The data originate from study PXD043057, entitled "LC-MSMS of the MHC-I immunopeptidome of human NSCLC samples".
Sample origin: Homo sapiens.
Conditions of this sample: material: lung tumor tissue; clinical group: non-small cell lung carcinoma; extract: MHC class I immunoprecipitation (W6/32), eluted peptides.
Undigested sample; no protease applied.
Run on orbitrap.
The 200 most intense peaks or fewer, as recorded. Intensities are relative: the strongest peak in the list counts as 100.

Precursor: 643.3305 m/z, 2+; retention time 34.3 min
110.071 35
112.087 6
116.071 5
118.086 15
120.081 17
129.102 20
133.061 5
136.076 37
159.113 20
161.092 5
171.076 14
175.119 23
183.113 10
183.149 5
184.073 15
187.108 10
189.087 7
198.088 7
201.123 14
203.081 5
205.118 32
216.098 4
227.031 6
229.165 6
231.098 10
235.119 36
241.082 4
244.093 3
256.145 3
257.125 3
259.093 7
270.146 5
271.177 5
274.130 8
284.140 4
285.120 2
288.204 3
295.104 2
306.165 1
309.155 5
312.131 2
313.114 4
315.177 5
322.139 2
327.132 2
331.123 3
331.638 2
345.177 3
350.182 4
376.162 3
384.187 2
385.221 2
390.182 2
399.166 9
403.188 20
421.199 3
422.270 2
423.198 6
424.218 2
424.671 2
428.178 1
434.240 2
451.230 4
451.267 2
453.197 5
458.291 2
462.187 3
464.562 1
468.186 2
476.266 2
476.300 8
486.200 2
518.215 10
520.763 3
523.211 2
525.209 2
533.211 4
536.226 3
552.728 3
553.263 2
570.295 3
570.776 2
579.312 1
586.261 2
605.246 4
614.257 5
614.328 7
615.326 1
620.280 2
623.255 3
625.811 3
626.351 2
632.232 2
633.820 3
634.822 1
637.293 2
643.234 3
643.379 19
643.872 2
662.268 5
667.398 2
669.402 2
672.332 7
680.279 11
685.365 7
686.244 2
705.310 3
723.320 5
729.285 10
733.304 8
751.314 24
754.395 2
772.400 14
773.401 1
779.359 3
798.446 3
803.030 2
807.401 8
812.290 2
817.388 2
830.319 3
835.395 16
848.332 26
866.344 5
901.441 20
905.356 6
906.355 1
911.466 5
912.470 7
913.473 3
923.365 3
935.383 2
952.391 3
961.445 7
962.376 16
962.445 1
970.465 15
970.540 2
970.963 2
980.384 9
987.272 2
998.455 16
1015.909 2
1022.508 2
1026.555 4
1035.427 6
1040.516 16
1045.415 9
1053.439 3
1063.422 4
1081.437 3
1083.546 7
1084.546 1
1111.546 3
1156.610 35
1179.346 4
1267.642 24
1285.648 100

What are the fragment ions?
112.087: imm. R-NH3; 136.076: imm. Y; 175.119: y1; 201.123: a2; 271.177: y2-NH3; 288.204: y2; 322.139: int. SAY; 385.221: b3; 434.240: y3-NH3; 451.230: y7^2; 451.267: y3; 520.763: y8-NH3^2; 570.295: y9-NH3^2; 614.328: y4; 672.332: b6; 685.365: y5; 754.395: y6-H2O; 772.400: y6; 773.401: y6 isotope; 807.401: a7; 817.388: b7-H2O; 835.395: b7; 901.441: y7; 970.465: a8; 998.455: b8; 1040.516: y8-NH3; 1083.546: a9; 1084.546: a9 isotope; 1111.546: b9; 1156.610: y9; 1285.648: p

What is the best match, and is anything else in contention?
EVRESAYYLR (prob. 99%)

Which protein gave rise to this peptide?
Torsin-1A-interacting protein 1 (TOR1AIP1, Q5JTV8), residues 98 to 107.

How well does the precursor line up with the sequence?
The calculated m/z equals 643.3304; accordingly, the error equals +0.2 ppm.

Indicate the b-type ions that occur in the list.
b3, b6, b7, b8 and b9.

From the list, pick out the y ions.
y1, y2, y3, y4, y5, y6, y7 and y9.